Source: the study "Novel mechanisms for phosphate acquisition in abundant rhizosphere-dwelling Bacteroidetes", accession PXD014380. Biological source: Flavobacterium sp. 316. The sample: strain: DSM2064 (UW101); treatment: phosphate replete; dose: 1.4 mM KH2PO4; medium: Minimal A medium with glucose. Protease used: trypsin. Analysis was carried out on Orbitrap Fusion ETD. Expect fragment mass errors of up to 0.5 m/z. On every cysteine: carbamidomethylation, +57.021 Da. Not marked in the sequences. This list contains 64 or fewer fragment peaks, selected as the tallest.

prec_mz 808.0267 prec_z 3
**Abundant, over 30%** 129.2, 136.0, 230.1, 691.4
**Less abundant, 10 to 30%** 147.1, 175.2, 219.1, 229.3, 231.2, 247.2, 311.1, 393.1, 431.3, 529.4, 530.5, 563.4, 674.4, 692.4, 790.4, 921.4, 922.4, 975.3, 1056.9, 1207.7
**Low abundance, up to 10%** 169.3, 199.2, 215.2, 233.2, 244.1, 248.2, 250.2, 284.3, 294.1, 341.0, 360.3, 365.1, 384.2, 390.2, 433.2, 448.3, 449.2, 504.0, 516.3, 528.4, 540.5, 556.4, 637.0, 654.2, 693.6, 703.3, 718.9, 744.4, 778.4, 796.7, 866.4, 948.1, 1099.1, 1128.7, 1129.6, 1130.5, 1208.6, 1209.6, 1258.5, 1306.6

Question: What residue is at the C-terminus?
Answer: It is lysine (K).

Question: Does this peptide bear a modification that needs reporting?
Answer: Yes. To be listed: oxidation on M2.

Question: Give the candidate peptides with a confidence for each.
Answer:
- YM[Oxidation]YDNYYSVGTKDDPYAGRK	99%

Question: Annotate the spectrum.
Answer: y1-H2O 129.2; Y immonium 136.0; y1 147.1; b2 311.1; y3 360.3; y4 431.3; b10 2+ 637.0; y12 2+ 654.2; y6-NH3 674.4; y6 691.4; y6 13C 692.4; b5 703.3; y8 921.4; y8 13C 922.4; y17 2+ 975.3; y18 2+ 1056.9; b19-H2O 2+ 1129.6; y11 1207.7; y11 13C 1208.6; y12 1306.6

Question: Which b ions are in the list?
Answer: b2, b5 and b10.

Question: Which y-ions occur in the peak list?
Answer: y1, y3, y4, y6, y8, y11, y12, y17 and y18.

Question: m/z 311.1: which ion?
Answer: m/z 311.1 represents b2, namely the first 2 residues (YM), charge 1+.

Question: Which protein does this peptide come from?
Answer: GldK (pkn1_2, A0A1G5KD68, Flavobacterium anhuiense), residues 144 to 163.